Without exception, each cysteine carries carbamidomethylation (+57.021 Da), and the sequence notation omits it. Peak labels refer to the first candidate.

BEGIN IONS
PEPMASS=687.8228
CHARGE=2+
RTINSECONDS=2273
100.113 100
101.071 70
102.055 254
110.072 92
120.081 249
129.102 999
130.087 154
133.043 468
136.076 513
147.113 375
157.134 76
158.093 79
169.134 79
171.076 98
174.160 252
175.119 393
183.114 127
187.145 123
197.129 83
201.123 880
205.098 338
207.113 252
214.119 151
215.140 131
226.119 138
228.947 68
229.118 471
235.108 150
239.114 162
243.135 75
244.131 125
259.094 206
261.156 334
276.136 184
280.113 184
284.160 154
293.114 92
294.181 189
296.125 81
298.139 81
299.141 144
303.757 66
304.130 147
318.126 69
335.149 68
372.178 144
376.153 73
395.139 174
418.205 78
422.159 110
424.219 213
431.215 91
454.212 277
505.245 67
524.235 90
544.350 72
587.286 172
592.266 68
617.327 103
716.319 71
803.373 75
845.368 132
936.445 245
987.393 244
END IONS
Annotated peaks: 147.113 (y1 +K) | 261.156 (y2 +N) | 424.219 (y3 +Y) | 587.286 (y4 +Y) | 716.319 (y5 +E) | 845.368 (y6 +E) | 229.118 (b2 +VE) | 129.102 (y1-H2O) | 130.087 (y1-NH3) | 244.131 (y2-NH3) | 298.139 (b3-H2O) | 201.123 (a2) | 372.178 (int(IEE)) | 422.159 (int(EEY)) | 431.215 (int(ESTI)) | 102.055 (E immonium) | 136.076 (Y immonium)
Hits:
  VESTIEEYYNK 99%
Modified residues: none | Molecular formula: C61H91N13O23 | Backbone bonds with an ion: 7 of 10 | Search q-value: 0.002 | Source protein: Gag protein (gag, Q9NHF8) | Taxon: Drosophila melanogaster | Order taken from the database: V1-E2, S3-I5

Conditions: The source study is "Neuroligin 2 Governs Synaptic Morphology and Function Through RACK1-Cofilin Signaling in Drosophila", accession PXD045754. Sample: Drosophila melanogaster. Sample conditions: extract: affinity pull-down. Digestion of the proteins employed trypsin. Setup: Q Exactive, HCD.